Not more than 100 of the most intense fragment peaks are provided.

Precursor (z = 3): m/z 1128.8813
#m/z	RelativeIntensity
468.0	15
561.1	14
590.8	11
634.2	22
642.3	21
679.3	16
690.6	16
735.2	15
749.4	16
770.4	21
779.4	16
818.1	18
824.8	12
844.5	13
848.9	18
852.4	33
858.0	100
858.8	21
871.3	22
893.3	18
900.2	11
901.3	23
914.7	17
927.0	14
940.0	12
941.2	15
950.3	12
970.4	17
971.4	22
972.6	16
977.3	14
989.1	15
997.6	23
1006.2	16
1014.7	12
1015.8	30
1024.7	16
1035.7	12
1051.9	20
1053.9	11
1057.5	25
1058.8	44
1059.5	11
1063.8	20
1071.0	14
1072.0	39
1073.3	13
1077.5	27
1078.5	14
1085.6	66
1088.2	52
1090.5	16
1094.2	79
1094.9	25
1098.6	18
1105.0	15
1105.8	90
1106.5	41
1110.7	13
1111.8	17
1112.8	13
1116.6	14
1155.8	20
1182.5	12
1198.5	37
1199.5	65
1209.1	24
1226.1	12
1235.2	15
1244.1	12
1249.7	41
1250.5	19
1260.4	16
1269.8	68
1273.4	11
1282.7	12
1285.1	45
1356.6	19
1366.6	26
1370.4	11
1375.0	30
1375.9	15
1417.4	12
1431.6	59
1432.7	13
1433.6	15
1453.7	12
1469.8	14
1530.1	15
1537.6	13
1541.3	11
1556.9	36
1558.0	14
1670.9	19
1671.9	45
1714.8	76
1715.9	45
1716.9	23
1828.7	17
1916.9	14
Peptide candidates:
- AQEDKSNAGALIASLSNPWGDTTSAEQSSTGYK (confidence 0.99)
Chemical formula: C142H222N40O56; Calculated monoisotopic mass: 3383.5753 Da; Precursor mass error: +13.8 ppm; Bonds covered: 13 of 32; Residues whose order the peaks leave open: A1-A8, G9-L11, S14-L15, P18-W19, G20-D21, A25-E26, S28-K33
Peak labels:
642.3 → y6
770.4 → y7
970.4 → y9
1057.5 → y10
1431.6 → y14
1714.8 → y16
858.0 → y16 2+
1058.8 → y20 2+
1094.2 → y21 2+
844.5 → b8
1085.6 → b11
1269.8 → b13
1469.8 → b15
1556.9 → b16
1670.9 → b17
1063.8 → b21 2+
1155.8 → b23-H2O 2+
1006.2 → b20 2+ or y19-H2O 2+
1432.7 → y14 isotope
1558.0 → b16 isotope
1715.9 → y16 isotope

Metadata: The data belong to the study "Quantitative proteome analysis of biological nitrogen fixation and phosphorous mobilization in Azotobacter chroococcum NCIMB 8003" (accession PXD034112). enzyme=trypsin. Fragmentation: CID; instrument: Orbitrap Fusion. The fragment scans are low resolution (about ±0.5 m/z).